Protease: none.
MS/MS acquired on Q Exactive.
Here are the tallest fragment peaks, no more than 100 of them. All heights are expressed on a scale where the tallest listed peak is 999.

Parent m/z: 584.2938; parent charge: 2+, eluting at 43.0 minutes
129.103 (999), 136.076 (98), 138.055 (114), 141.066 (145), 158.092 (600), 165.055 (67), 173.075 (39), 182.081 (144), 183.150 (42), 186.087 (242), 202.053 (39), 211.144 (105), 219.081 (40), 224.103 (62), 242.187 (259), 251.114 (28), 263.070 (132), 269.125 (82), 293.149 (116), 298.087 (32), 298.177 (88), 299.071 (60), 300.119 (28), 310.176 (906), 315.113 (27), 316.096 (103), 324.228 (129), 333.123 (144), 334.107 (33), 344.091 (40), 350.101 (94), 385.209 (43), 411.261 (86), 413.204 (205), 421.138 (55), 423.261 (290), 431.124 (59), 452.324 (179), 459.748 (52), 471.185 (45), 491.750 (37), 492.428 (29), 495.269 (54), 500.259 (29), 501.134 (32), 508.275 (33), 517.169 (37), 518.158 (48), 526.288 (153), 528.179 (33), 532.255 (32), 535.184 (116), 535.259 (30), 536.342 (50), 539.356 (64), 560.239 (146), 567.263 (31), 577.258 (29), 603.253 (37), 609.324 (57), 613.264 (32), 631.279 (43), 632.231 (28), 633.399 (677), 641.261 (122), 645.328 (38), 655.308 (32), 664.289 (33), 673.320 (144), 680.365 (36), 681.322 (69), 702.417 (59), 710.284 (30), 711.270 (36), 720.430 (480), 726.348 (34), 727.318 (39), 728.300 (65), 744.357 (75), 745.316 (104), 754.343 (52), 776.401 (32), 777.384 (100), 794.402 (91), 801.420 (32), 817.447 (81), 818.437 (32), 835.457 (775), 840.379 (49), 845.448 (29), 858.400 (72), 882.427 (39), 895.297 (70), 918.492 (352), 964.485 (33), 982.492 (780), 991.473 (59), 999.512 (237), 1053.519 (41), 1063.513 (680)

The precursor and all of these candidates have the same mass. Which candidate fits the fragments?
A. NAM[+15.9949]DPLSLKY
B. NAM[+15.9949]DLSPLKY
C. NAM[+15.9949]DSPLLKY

C (NAM[+15.9949]DSPLLKY).

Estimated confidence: almost certain
Interpreted peaks: 136.076 imm(Y), 158.092 a2, 182.081 y1, 183.150 int. PL-CO, 186.087 b2, 211.144 int. PL, 219.081 int. AM[+15.9949], 242.187 int. LK, 263.070 int. M[+15.9949]D, 269.125 b3-CH4SO, 293.149 y2-NH3, 298.177 int. SPL, 300.119 int. DSP, 310.176 y2, 315.113 b3-H2O, 316.096 b3-NH3, 324.228 int. PLL, 333.123 b3, 334.107 int. AM[+15.9949]D, 350.101 int. M[+15.9949]DS, 411.261 int. SPLL, 413.204 int. DSPL, 421.138 int. AM[+15.9949]DS, 423.261 y3, 431.124 b4-NH3, 452.324 int. PLLK, 459.748 y8-CH4SO++, 471.185 b5-CH4SO, 491.750 y8++, 517.169 b5-H2O, 518.158 b5-NH3, 535.184 b5, 536.342 y4, 632.231 b6, 633.399 y5, 681.322 b7-CH4SO, 702.417 y6-H2O, 720.430 y6, 745.316 b7, 794.402 b8-CH4SO, 817.447 y7-H2O, 818.437 y7-NH3, 835.457 y7, 858.400 b8, 918.492 y8-CH4SO, 964.485 y8-H2O, 982.492 y8